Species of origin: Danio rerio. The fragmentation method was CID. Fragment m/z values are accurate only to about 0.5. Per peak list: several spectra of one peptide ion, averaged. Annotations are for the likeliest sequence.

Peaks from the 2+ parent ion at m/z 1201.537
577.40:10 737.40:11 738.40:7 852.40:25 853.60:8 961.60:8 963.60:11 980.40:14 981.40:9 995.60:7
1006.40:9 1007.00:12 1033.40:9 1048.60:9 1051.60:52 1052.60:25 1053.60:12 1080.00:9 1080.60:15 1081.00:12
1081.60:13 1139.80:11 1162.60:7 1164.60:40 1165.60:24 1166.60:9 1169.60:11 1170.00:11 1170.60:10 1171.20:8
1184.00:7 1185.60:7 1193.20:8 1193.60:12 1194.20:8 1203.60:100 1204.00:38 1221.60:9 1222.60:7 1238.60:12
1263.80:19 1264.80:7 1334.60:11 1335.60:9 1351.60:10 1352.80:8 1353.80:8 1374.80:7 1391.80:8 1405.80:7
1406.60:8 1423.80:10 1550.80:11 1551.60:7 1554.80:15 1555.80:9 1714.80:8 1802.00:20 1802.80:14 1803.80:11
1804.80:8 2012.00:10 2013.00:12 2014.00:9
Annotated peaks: 577.40: y5, 737.40: y6 +C[Carbamidomethyl], 852.40: y7 +D, 980.40: y8 +Q, 1051.60: y9 +A, 1164.60: y10 +L, 1263.80: y11 +V, 1391.80: y12 +Q, 1554.80: y13 +Y, 1714.80: y14 +C[Carbamidomethyl], 1802.00: y15 +S, 2012.00: y17 +PI, 1080.00: y18 2+ +M[Oxidation], 1238.60: b10, 1351.60: b11 +L, 1550.80: b13 +AQ, 963.60: y8-NH3, 1374.80: y12-NH3, 1221.60: b10-NH3, 1334.60: b11-NH3, 1405.80: b12-NH3, 853.60: y7 iso1, 981.40: y8 iso1, 1052.60: y9 iso1, 1165.60: y10 iso1, 1222.60: b10-NH3 iso1, 1264.80: y11 iso1, 1335.60: b11-NH3 iso1, 1555.80: y13 iso1, 1802.80: y15 iso1, 2013.00: y17 iso1
Candidate: NEM[Oxidation]PISC[Carbamidomethyl]YQVLAQDC[Carbamidomethyl]TSELK
Probability correct: 0.99
Also possible: none in contention
Calculated mass: 2401.0600 Da; Stretches of unproven order: N1-E2, P4-I5, T16-K20